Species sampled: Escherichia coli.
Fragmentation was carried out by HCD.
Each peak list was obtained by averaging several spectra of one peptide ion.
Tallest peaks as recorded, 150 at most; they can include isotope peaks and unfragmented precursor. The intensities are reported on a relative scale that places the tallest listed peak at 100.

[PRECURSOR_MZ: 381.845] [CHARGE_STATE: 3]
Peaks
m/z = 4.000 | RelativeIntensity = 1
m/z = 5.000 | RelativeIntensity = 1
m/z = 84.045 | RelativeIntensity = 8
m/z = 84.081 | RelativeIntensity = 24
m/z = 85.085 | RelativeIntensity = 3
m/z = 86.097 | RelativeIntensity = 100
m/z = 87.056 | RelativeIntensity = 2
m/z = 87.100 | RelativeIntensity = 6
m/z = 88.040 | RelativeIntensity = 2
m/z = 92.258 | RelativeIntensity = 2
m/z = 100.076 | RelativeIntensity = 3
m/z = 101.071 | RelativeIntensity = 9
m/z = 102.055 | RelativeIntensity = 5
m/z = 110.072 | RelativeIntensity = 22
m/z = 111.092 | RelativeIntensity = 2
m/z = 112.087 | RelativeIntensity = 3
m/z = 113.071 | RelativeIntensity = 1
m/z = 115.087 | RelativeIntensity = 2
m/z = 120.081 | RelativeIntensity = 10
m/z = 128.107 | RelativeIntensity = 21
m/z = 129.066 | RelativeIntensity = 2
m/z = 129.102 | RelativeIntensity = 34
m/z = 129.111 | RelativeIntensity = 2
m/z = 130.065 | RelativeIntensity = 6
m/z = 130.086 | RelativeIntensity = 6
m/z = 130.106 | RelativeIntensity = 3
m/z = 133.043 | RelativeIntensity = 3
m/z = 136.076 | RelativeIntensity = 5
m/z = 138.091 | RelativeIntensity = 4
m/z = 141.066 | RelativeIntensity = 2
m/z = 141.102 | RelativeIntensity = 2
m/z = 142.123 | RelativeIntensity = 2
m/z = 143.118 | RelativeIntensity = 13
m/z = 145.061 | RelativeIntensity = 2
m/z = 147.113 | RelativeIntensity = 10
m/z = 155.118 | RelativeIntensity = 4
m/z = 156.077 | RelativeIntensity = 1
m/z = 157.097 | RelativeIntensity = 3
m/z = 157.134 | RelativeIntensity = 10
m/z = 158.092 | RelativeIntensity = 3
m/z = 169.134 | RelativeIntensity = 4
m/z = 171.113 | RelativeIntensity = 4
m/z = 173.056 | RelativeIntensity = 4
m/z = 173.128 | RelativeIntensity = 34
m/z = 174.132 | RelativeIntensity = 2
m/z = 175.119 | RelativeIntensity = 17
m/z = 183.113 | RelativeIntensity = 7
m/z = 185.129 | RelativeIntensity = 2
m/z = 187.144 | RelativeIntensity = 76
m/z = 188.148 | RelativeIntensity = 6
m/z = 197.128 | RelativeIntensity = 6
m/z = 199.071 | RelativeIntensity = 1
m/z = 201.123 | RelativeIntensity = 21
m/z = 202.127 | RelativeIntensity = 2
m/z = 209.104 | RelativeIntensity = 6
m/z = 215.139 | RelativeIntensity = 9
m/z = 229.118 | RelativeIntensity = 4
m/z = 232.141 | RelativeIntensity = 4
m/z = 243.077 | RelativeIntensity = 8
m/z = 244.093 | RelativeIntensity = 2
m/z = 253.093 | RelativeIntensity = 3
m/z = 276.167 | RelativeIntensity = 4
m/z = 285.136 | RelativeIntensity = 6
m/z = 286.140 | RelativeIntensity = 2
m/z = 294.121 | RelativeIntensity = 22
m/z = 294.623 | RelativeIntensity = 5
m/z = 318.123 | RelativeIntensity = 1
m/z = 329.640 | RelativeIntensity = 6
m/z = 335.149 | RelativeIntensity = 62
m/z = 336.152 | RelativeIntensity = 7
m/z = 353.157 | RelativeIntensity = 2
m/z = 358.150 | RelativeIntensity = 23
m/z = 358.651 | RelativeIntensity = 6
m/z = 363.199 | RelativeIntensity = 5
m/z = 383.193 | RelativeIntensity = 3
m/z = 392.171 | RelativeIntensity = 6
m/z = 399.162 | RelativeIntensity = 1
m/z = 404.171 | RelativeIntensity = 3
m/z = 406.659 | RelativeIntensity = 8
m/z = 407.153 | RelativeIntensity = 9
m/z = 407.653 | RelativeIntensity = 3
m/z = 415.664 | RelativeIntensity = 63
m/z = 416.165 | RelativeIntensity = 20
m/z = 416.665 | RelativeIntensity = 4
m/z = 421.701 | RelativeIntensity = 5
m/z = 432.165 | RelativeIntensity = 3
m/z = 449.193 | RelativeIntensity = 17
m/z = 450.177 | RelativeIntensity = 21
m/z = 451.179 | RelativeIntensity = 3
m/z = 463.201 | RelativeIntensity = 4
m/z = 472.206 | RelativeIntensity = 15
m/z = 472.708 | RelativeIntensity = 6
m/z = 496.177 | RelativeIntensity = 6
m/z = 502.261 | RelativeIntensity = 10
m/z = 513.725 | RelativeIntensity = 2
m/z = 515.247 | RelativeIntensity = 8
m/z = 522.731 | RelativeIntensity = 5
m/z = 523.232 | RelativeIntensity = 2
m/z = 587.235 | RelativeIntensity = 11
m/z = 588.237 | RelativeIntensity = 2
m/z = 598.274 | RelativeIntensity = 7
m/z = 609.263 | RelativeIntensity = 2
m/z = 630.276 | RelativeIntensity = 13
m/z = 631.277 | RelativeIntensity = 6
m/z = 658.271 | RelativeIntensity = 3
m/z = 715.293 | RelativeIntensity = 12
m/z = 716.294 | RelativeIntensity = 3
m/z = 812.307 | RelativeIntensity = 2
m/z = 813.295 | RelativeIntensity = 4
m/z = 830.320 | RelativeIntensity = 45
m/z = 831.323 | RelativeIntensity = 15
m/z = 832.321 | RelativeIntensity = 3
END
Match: VTIN[Deamidated]GAHN[Deamidated]C[Carbamidomethyl]R 99%
Mods: deamidation on N4, deamidation on N8 and carbamidomethylation on C9
Calculated mass: 1142.5139 Da
Bond coverage: 9 of 9
Protein match: Nucleoid-associated protein YbaB (ybaB, P0A8B5)
Protein positions: 44-53
Organism: Escherichia coli
Order taken from the database: none
Fragment assignments: immonium L/I 86.097; immonium L/I 13C 87.100; internal GA-CO 101.071; immonium H 110.072; immonium R-NH3 112.087; internal GA 129.066; immonium R 129.111; immonium C(cam) 133.043; internal N[Deamidated]G-CO 145.061; y1-NH3 158.092; internal N[Deamidated]G 173.056; a2 173.128; a2 13C 174.132; y1 175.119; b2-H2O 183.113; internal TI-CO 187.144; internal TI-CO 13C 188.148; internal TI-H2O 197.128; b2 201.123; b2 13C 202.127; internal AH 209.104; internal TI 215.139; internal IN[Deamidated] 229.118; internal N[Deamidated]GA 244.093; internal HN[Deamidated] 253.093; internal IN[Deamidated]G 286.140; y4(2+) 294.121; y4(2+) 13C 294.623; y2-NH3 318.123; y5(2+) 329.640; y2 335.149; y2 13C 336.152; y6(2+) 358.150; y6(2+) 13C 358.651; y7-NH3(2+) 407.153; y7-NH3(2+) 13C 407.653; y7(2+) 415.664; y7(2+) 13C 416.165; y7(2+) 13C2 416.665; y3-H2O 432.165; y3 450.177; y3 13C 451.179; y8(2+) 472.206; y8(2+) 13C 472.708; y9-H2O(2+) 513.725; y9(2+) 522.731; y9(2+) 13C 523.232; y4 587.235; y4 13C 588.237; y5 658.271; y6 715.293; y6 13C 716.294; y7-NH3 813.295; y7 830.320; y7 13C 831.323; y7 13C2 832.321